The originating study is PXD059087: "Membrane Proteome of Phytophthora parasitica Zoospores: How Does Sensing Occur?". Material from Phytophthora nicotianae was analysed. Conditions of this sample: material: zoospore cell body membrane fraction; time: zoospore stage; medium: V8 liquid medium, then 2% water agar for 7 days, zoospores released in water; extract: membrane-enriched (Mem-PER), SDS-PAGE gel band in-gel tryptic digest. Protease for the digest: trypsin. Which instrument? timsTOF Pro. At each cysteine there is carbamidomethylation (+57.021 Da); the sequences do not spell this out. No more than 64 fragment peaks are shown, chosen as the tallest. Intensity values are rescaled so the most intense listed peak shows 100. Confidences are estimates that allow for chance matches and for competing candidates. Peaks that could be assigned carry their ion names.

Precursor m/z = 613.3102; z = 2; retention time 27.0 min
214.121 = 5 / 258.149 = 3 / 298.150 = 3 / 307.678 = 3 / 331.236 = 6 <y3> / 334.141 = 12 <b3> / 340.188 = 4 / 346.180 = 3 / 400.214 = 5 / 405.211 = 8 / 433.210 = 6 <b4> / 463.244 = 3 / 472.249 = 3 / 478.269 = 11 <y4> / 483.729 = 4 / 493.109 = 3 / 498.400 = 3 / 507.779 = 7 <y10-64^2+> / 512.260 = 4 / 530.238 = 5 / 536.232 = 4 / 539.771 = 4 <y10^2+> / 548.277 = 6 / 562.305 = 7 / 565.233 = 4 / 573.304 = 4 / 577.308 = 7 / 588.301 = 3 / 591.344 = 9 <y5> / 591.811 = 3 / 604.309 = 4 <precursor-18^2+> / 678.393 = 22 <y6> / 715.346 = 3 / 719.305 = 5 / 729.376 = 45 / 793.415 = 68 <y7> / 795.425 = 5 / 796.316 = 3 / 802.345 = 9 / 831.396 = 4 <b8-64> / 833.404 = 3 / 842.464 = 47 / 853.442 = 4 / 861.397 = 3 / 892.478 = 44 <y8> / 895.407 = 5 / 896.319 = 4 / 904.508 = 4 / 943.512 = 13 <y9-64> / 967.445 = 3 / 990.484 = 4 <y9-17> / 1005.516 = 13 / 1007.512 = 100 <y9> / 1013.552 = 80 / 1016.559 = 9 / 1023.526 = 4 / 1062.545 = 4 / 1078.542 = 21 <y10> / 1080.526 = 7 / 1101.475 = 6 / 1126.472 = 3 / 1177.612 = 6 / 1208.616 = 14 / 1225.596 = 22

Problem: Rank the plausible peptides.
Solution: FADVDSIM[Oxidation]IAK
Estimated probability: 99%